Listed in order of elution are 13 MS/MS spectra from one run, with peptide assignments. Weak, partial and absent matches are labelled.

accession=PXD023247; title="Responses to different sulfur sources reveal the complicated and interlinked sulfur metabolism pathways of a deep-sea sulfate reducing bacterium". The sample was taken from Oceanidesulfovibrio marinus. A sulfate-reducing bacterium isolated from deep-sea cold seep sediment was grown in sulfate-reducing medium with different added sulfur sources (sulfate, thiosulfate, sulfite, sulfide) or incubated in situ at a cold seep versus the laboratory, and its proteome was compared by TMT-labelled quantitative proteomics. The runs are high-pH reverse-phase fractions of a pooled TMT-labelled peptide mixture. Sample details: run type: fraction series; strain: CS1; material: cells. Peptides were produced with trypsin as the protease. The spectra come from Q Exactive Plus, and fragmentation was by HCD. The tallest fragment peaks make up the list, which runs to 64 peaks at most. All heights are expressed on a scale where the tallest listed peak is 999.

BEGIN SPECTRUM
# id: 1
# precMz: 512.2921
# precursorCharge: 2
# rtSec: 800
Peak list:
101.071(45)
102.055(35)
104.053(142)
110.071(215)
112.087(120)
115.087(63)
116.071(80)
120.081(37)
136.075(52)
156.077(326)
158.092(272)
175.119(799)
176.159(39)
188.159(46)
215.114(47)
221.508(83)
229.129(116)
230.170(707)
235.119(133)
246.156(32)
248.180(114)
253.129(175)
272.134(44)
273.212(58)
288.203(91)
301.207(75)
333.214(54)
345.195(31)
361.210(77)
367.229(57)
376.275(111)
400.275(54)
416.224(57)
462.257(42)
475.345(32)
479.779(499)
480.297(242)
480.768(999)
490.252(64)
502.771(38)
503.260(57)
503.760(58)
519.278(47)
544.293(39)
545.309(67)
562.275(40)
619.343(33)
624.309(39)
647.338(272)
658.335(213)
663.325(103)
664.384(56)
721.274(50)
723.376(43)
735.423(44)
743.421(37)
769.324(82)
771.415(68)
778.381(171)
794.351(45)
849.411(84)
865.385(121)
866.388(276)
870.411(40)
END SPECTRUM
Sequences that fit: {"(tmt)-AVYTAGGR": "confident"}
Modified residues: a TMT 6/10/11-plex tag on the N-terminus; Molecular formula: C42[13C]4H75N12[15N]O13; Share of listed intensity explained: 29%; Bonds covered: 5 of 7; Residues the ladder does not order: Y3-T4
Fragment annotation: {"175.119": "y1", "624.309": "y6", "723.376": "y7", "301.207": "b1", "400.275": "b2", "664.384": "b4", "735.423": "b5", "158.092": "y1-NH3", "215.114": "y2-NH3", "272.134": "y3-NH3", "273.212": "a1", "112.087": "immonium R-NH3", "136.075": "immonium Y", "230.170": "cleaved tag"}

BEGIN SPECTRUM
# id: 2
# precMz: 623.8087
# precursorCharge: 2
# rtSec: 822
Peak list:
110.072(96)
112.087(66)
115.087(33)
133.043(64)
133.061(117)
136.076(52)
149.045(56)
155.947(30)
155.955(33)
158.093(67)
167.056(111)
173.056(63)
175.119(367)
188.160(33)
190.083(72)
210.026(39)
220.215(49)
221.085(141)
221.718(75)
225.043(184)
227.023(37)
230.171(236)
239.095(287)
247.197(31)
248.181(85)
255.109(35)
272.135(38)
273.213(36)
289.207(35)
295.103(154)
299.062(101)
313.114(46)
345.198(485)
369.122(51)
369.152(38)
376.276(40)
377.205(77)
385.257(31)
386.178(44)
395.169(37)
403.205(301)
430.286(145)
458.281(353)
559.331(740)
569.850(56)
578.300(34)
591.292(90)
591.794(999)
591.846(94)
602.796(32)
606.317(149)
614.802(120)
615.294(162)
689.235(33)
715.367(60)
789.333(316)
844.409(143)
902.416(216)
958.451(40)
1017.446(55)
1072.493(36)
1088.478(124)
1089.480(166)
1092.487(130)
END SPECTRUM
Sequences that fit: {"(tmt)-DIPC(cam)EGGNR": "confident"}
Modified residues: a TMT 6/10/11-plex tag on the N-terminus and carbamidomethylation on C4; Molecular formula: C47[13C]4H84N15[15N]O18S; Share of listed intensity explained: 40%; Bonds covered: 6 of 8; Protein match: Adenylyl-sulfate reductase subunit beta (aprB, A0A6P1ZM66); Residues the ladder does not order: P3-C4
Fragment annotation: {"175.119": "y1", "403.205": "y4", "789.333": "y7", "395.169": "y7^2", "902.416": "y8", "345.198": "b1", "458.281": "b2", "715.367": "b4", "844.409": "b5", "958.451": "b7", "1072.493": "b8", "158.093": "y1-NH3", "272.135": "y2-NH3", "386.178": "y4-NH3", "430.286": "a2", "614.802": "parent-H2O^2", "615.294": "parent-NH3^2", "112.087": "immonium R-NH3", "133.043": "immonium C(cam)", "230.171": "cleaved tag"}

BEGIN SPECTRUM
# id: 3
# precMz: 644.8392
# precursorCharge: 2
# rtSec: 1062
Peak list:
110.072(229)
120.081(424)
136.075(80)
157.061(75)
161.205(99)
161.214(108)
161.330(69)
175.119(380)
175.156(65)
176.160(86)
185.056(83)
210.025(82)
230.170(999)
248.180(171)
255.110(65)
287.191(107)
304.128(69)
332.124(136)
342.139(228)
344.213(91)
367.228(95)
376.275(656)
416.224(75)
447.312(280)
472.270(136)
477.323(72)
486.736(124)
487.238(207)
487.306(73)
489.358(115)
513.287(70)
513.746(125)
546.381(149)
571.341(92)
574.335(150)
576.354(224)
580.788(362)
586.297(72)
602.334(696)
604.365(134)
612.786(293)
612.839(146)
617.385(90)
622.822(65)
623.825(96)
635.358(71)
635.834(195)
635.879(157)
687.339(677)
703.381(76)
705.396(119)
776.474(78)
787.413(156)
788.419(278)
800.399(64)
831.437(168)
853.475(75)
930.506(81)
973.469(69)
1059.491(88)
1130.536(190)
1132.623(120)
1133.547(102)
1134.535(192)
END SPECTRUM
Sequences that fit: {"(tmt)-GSLDTAGVSD(-h2o)R": "likely", "(tmt)-GSLDTAGVS(-h2o)DR": "unlikely"}
Localization is not certain.
Protein match: Small ribosomal subunit protein uS12 (rpsL, A0A6P1ZIK1)
Fragment annotation under the best match: {"175.119": "y1", "586.297": "y6", "687.339": "y7", "287.191": "b1", "487.306": "b3", "602.334": "b4", "703.381": "b5", "831.437": "b7", "930.506": "b8", "255.110": "y2-NH3", "342.139": "y3-NH3", "574.335": "a4", "635.834": "parent-H2O^2", "230.170": "cleaved tag"}

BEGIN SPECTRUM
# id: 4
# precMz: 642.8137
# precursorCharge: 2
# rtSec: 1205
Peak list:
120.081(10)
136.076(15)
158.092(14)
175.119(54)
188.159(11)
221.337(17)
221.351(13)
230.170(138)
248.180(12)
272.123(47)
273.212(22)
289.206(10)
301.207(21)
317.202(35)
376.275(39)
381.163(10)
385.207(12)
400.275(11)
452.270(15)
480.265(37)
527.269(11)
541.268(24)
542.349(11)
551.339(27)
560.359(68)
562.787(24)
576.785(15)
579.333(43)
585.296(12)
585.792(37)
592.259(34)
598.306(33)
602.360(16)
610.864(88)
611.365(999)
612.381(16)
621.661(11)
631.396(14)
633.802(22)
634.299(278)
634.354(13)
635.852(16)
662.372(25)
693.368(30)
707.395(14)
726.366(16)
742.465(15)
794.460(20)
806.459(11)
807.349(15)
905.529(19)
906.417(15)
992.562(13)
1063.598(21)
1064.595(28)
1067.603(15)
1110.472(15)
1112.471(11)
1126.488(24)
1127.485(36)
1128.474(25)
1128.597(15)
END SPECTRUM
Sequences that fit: {"(tmt)-SC(cam)DTNVFGR": "likely"}
Fragment annotation: {"175.119": "y1", "693.368": "y6", "317.202": "b1", "592.259": "b3", "807.349": "b5", "906.417": "b6", "158.092": "y1-NH3", "289.206": "a1", "633.802": "parent-H2O^2", "634.299": "parent-NH3^2", "120.081": "immonium F", "230.170": "cleaved tag"}

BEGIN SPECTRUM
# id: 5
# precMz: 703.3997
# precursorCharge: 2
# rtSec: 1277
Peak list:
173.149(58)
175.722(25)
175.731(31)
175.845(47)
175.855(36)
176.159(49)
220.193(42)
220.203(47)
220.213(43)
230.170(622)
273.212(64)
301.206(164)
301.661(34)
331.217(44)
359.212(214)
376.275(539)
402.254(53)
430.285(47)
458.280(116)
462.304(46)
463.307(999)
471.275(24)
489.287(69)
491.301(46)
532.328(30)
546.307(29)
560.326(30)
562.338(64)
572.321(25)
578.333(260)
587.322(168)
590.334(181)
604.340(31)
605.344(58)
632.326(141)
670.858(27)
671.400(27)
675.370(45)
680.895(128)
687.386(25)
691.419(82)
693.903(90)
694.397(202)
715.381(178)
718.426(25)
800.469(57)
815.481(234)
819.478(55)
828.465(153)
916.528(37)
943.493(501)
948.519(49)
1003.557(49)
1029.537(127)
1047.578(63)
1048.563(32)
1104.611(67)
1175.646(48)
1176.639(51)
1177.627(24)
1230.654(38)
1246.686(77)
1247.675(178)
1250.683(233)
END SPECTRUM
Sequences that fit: {"(tmt)-EVEQLN(deam)SK(tmt)": "confident"}
Modified residues: a TMT 6/10/11-plex tag on the N-terminus, deamidation on N6 and a TMT 6/10/11-plex tag on K8; Molecular formula: C55[13C]8H106N12[15N]2O21; Share of listed intensity explained: 60%; Bonds covered: 7 of 7; Residues the ladder does not order: none
Fragment annotation: {"376.275": "y1", "463.307": "y2", "578.333": "y3", "691.419": "y4", "819.478": "y5", "948.519": "y6", "1047.578": "y7", "359.212": "b1", "458.280": "b2", "587.322": "b3", "715.381": "b4", "828.465": "b5", "943.493": "b6", "560.326": "y3-H2O", "331.217": "a1", "430.285": "a2", "687.386": "a4", "800.469": "a5", "694.397": "parent-H2O^2", "230.170": "cleaved tag"}

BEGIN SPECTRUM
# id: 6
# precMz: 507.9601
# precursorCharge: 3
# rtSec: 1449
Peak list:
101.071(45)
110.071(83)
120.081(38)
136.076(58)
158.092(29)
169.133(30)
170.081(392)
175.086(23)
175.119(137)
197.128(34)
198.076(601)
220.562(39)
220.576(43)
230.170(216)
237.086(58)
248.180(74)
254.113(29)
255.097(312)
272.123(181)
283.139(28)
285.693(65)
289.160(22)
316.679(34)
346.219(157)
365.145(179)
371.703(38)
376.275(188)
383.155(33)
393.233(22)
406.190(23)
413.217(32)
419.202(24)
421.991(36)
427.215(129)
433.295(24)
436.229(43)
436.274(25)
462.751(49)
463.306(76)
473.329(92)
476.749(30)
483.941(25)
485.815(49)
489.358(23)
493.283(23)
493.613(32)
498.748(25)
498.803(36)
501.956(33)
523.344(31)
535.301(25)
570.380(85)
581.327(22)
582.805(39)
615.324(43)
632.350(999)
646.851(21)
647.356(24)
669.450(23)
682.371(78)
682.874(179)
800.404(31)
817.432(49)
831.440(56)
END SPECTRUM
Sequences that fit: {"(tmt)-TGQSVEVPPK(tmt) with a sodium ion in place of a proton (+21.982 Da) (unlocalised)": "unlikely"}
Fragment annotation: {"376.275": "y1", "473.329": "y2", "570.380": "y3", "285.693": "y3^2", "669.450": "y4", "501.956": "parent-H2O^3", "101.071": "immonium Q", "230.170": "cleaved tag"}

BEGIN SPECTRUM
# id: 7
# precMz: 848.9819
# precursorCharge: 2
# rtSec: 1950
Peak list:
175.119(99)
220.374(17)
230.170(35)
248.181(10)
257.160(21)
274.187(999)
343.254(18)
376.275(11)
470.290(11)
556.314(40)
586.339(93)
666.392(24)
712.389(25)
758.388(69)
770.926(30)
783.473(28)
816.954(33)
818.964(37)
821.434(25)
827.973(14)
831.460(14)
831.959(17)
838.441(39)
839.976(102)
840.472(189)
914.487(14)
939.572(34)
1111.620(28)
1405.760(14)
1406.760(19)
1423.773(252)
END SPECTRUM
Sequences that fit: {"(tmt)-LQN(deam)GDRPALLDVR": "confident"}
Modified residues: a TMT 6/10/11-plex tag on the N-terminus and deamidation on N3; Molecular formula: C70[13C]4H126N21[15N]O23; Share of listed intensity explained: 88%; Bonds covered: 6 of 12; Residues the ladder does not order: Q2-N3, G4-D5, P7-D11
Fragment annotation: {"175.119": "y1", "274.187": "y2", "783.473": "y7", "939.572": "y8", "470.290": "y8^2", "1111.620": "y10", "556.314": "y10^2", "343.254": "b1", "586.339": "b3", "758.388": "b5", "914.487": "b6", "1423.773": "b11", "712.389": "b11^2", "257.160": "y2-NH3", "1405.760": "b11-H2O", "839.976": "parent-H2O^2", "840.472": "parent-NH3^2", "230.170": "cleaved tag", "1406.760": "b11-H2O M+1"}

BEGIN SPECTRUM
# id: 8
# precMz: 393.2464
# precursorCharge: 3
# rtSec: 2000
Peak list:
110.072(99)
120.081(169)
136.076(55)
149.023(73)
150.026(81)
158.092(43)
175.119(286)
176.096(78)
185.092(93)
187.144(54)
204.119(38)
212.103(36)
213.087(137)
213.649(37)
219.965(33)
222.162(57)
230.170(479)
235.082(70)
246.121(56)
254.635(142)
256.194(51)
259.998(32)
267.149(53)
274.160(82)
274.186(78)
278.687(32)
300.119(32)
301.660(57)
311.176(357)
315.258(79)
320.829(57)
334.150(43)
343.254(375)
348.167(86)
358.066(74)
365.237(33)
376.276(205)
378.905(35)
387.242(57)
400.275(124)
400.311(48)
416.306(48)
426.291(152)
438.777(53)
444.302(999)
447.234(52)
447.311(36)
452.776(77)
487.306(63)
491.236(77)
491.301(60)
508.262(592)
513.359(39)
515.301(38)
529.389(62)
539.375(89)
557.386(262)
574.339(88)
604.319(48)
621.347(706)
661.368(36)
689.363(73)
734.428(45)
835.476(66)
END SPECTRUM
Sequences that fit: {"(tmt)-ITILD(-h2o)HVR": "probable"}
Modified residues: a TMT 6/10/11-plex tag on the N-terminus and dehydration on D5; Molecular formula: C51[13C]4H93N14[15N]O13; Share of listed intensity explained: 70%; Bonds covered: 6 of 7; Residues the ladder does not order: D5-H6
Fragment annotation: {"175.119": "y1", "274.186": "y2", "508.262": "y4", "254.635": "y4^2", "621.347": "y5", "311.176": "y5^2", "734.428": "y6", "835.476": "y7", "343.254": "b1", "444.302": "b2", "557.386": "b3", "452.776": "b6^2", "158.092": "y1-NH3", "491.236": "y4-NH3", "246.121": "y4-NH3^2", "604.319": "y5-NH3", "426.291": "b2-H2O", "539.375": "b3-H2O", "315.258": "a1", "416.306": "a2", "529.389": "a3", "387.242": "parent-H2O^3", "235.082": "int D(-h2o)H", "334.150": "int D(-h2o)HV", "348.167": "int LD(-h2o)H", "447.234": "int LD(-h2o)HV", "110.072": "immonium H", "230.170": "cleaved tag"}

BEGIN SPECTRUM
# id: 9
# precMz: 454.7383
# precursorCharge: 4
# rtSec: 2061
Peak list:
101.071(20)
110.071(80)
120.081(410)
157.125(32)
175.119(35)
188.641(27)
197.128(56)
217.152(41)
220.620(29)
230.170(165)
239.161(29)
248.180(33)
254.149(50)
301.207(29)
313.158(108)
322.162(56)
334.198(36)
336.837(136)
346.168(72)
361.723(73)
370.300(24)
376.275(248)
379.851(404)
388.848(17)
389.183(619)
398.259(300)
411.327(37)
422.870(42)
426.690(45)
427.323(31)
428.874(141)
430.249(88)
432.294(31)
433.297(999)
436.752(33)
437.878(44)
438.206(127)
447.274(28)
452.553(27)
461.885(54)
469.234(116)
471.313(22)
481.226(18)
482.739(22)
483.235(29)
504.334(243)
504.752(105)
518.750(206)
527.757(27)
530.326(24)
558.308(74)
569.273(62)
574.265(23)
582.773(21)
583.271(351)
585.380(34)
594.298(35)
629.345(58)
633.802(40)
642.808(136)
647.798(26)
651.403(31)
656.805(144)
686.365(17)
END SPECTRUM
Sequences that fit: {"(tmt)-AEQAGQIAEFAGK(tmt) with a calcium ion in place of two protons (+37.947 Da) (unlocalised)": "probable"}
Fragment annotation: {"376.275": "y1", "188.641": "y1^2", "433.297": "y2", "217.152": "y2^2", "504.334": "y3", "651.403": "y4", "594.298": "y9^2", "301.207": "b1", "430.249": "b2", "558.308": "b3", "629.345": "b4", "686.365": "b5", "101.071": "immonium Q", "120.081": "immonium F", "230.170": "cleaved tag"}

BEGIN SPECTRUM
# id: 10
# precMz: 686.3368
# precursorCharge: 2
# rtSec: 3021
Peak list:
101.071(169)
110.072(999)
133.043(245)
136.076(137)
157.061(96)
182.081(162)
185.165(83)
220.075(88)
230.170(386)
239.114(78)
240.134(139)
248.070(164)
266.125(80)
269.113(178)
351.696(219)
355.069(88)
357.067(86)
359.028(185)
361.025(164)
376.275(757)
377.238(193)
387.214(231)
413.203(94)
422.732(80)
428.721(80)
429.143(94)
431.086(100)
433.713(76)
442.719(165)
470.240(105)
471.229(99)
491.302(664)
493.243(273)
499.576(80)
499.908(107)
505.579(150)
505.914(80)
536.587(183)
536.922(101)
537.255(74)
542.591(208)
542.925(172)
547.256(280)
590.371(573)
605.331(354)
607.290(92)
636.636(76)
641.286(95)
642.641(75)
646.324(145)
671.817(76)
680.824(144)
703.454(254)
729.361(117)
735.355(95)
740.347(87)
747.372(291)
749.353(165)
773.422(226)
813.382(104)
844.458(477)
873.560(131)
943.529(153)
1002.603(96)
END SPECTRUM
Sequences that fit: {"(tmt)-FPMPAAVC(cam)SY": "confident"}
Modified residues: a TMT 6/10/11-plex tag on the N-terminus and carbamidomethylation on C8; Molecular formula: C60[13C]4H95N12[15N]O16S2; Share of listed intensity explained: 22%; Bonds covered: 7 of 9; Residues the ladder does not order: P2-M3, P4-A5
Fragment annotation: {"182.081": "y1", "269.113": "y2", "429.143": "y3", "377.238": "b1", "605.331": "b3", "773.422": "b5", "844.458": "b6", "943.529": "b7", "133.043": "immonium C(cam)", "136.076": "immonium Y", "230.170": "cleaved tag"}

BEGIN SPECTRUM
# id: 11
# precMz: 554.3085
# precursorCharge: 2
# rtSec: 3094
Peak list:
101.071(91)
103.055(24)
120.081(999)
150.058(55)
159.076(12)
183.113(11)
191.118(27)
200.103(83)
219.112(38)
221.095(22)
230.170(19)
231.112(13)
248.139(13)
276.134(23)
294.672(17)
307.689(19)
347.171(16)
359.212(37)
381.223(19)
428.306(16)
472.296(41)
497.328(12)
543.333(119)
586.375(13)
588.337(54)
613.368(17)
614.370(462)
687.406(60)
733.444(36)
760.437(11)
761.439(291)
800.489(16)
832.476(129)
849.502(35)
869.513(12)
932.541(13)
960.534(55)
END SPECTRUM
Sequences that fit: {"(tmt)-VVC(cam)VLSAM": "probable"}
Modified residues: a TMT 6/10/11-plex tag on the N-terminus and carbamidomethylation on C3; Molecular formula: C45[13C]4H87N10[15N]O13S2; Share of listed intensity explained: 9%; Bonds covered: 6 of 7; Residues the ladder does not order: V1-V2
Fragment annotation: {"150.058": "y1", "221.095": "y2", "428.306": "b2", "588.337": "b3", "687.406": "b4", "800.489": "b5", "869.513": "b6-H2O", "230.170": "cleaved tag"}

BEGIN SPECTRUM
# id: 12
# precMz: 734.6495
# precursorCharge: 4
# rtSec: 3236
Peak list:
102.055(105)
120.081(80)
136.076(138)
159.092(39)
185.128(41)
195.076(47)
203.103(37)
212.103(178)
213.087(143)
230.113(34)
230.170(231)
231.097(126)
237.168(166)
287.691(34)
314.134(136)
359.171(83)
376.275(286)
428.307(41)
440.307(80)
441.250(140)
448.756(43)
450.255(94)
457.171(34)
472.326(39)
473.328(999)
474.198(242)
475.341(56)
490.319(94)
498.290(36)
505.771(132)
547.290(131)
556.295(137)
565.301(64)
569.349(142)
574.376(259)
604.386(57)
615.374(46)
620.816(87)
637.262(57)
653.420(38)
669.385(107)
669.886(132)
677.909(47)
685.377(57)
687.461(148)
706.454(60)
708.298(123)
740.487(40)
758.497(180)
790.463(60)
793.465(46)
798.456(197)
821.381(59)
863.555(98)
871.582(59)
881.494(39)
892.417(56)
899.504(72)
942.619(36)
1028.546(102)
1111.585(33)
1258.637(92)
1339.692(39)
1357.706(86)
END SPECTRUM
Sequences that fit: {"(tmt)-PIETQTETEVPNFDYAIALTPK(tmt)": "confident"}
Modified residues: a TMT 6/10/11-plex tag on the N-terminus and a TMT 6/10/11-plex tag on K22; Molecular formula: C128[13C]8H213N27[15N]2O42; Share of listed intensity explained: 68%; Bonds covered: 14 of 21; Protein match: Pyruvate:ferredoxin oxidoreductase (nifJ, A0ABX6NC80); Residues the ladder does not order: P1-I2, T4-Q5, T8-E9, P11-Y15
Fragment annotation: {"376.275": "y1", "473.328": "y2", "237.168": "y2^2", "574.376": "y3", "287.691": "y3^2", "687.461": "y4", "758.497": "y5", "871.582": "y6", "942.619": "y7", "440.307": "b2", "569.349": "b3", "798.456": "b5", "899.504": "b6", "1028.546": "b7", "1258.637": "b9", "1357.706": "b10", "740.487": "y5-H2O", "881.494": "b6-H2O", "1111.585": "b8-H2O", "1339.692": "b10-H2O", "185.128": "int AI", "203.103": "int ET-CO", "212.103": "int PN", "213.087": "int ET-H2O", "230.113": "int TQ", "231.097": "int ET", "359.171": "int PNF", "474.198": "int PNFD", "637.262": "int PNFDY", "708.298": "int PNFDYA", "102.055": "immonium E", "120.081": "immonium F", "136.076": "immonium Y", "230.170": "cleaved tag"}

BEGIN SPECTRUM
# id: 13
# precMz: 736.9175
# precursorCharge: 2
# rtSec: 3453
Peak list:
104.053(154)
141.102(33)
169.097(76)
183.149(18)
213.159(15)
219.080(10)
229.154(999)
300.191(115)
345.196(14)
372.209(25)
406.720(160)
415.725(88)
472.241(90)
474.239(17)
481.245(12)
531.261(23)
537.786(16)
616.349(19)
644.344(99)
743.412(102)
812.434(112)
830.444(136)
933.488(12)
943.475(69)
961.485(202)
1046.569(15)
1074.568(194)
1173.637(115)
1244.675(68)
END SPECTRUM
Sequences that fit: {"(tmt)-DEGIVSMLVAPL": "confident"}
Modified residues: a TMT 6/10/11-plex tag on the N-terminus; Molecular formula: C63[13C]4H114N13[15N]O20S; Share of listed intensity explained: 86%; Bonds covered: 10 of 11; Protein match: GAF domain-containing protein (DQK91_11215, A0A6P1ZK94); Residues the ladder does not order: P11-L12
Fragment annotation: {"229.154": "y2", "300.191": "y3", "345.196": "b1", "474.239": "b2", "531.261": "b3", "644.344": "b4", "743.412": "b5", "830.444": "b6", "961.485": "b7", "1074.568": "b8", "1173.637": "b9", "1244.675": "b10", "812.434": "b6-H2O", "943.475": "b7-H2O", "616.349": "a4", "933.488": "a7", "1046.569": "a8", "141.102": "int AP-CO", "169.097": "int AP", "213.159": "int IV", "219.080": "int SM", "104.053": "immonium M"}